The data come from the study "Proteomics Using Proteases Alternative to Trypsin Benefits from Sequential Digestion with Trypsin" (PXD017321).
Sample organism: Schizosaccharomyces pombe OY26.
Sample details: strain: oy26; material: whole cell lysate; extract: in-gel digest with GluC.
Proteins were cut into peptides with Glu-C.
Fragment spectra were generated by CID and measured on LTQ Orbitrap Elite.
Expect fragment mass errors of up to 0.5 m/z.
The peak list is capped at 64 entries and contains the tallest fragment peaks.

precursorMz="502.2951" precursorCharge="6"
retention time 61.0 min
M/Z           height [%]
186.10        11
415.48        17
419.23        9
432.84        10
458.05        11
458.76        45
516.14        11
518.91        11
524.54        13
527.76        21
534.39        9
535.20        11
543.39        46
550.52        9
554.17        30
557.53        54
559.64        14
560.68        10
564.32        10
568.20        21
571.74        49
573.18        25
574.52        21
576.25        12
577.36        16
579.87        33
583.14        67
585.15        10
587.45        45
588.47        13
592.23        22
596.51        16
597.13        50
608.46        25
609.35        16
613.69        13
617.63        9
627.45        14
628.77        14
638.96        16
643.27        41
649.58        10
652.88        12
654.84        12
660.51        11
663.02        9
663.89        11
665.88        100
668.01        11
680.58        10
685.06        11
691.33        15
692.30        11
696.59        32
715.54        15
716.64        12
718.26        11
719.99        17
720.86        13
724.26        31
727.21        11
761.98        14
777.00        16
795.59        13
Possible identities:
#1 VKNVGKTLVNRTAGLKNANDSLKGRILE (probable, 90%)
Molecular formula: C129H230N42O40 | Share of listed intensity explained: 12% | Backbone bonds with an ion: 4 of 27 | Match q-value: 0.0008 | Observed mass: 3007.727 Da
Annotation: 587.45 y5, 715.54 y6, 543.39 y15+++, 719.99 b14++, 608.46 b6-H2O or y11++, 588.47 y5 M+1